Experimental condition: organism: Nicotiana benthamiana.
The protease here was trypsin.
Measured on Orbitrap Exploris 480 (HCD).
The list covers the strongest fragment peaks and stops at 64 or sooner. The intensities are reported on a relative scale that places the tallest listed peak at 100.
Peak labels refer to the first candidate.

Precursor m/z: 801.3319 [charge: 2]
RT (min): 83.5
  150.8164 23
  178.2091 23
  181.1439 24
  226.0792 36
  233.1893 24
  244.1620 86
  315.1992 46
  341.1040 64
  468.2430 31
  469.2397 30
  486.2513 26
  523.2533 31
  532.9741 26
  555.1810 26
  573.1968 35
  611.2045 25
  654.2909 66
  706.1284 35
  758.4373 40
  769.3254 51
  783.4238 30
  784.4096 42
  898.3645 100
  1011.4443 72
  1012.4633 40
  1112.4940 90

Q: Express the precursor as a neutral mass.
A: 1600.649 Da, the result of (m/z minus 1.00728) times 2.

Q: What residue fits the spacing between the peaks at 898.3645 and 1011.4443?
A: The difference is 113.0798, which corresponds to leucine or isoleucine (L/I), residue mass 113.0841.

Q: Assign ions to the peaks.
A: 523.2533 (y(4)), 654.2909 (y(5) +M), 769.3254 (y(6) +D), 898.3645 (y(7) +E), 1011.4443 (y(8) +L), 1112.4940 (y(9) +T), 226.0792 (b(2)-H2O), 341.1040 (b(3)-H2O), 573.1968 (b(5)-H2O)

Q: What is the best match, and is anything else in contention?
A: ENDMTLEDMYNAR, 0.99

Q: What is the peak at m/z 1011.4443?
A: What appears at m/z 1011.4443 is y(8), namely the last 8 residues (LEDMYNAR), charge 1+.

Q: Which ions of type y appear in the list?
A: y4, y5, y6, y7, y8 and y9.

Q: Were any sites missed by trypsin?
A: There are none.